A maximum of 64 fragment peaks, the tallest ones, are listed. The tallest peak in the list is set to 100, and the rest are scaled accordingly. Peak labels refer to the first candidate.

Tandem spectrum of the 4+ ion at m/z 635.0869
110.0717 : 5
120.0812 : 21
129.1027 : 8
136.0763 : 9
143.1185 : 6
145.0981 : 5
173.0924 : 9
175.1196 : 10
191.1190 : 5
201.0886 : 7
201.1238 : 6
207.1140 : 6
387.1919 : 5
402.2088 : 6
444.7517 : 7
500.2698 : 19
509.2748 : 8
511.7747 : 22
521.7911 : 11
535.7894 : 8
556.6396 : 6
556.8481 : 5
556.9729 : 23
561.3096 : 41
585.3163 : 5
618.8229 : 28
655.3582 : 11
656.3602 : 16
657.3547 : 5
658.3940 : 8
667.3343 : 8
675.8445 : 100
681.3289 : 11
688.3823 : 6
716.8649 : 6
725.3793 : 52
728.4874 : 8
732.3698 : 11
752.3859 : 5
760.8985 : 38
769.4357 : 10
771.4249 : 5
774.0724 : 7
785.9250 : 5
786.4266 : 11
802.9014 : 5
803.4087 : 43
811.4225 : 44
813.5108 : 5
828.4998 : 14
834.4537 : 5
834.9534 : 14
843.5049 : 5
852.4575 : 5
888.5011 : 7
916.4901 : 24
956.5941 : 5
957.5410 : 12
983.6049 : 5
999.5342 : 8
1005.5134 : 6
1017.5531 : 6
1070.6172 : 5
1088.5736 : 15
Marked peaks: imm F (120.08) | int. TA-CO (145.10) | int. TA (173.09) | y1 (175.12) | a2 (191.12) | int. EA (201.09) | b7(2+) (402.21) | b9-H2O(2+) (500.27) | b9(2+) (509.27) | y9(2+) (511.77) | b10-H2O(2+) (535.79) | y10(2+) (561.31) | b5-H2O (585.32) | y11(2+) (618.82) | y12-NH3(2+) (667.33) | y12(2+) (675.84) | y13-NH3(2+) (716.86) | y13(2+) (725.38) | b6 (732.37) | y14-NH3(2+) (752.39) | y14(2+) (760.90) | y15-NH3(2+) (802.90) | b7 (803.41) | y15(2+) (811.42) | a8 (888.50) | b8 (916.49) | b9-H2O (999.53) | y9-NH3 (1005.51) | b10 (1088.57)
Interpretation: FALRDEALTAVNDVSFTLGRGER
Confidence in the match: 0.90
Modifications: none
Molecular formula: C110H177N33O36
Error: +5.9 ppm
Explained intensity: 67%
Bond coverage: 10 of 22
Neutral mass: 2536.318 Da

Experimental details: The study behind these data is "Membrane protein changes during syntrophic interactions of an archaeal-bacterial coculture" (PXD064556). Species listed for the study: Nitratidesulfovibrio vulgaris str. Hildenborough and Methanococcus maripaludis S2. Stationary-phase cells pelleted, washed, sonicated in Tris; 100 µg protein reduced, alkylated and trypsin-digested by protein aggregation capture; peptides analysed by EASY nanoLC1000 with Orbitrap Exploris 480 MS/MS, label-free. Sample conditions: material: whole cells; medium: CCMA medium, anaerobic, 37 °C; time: stationary phase. The protein sample was treated with trypsin for digestion. The measurements used Orbitrap Exploris 480 as the mass spectrometer and HCD for fragmentation.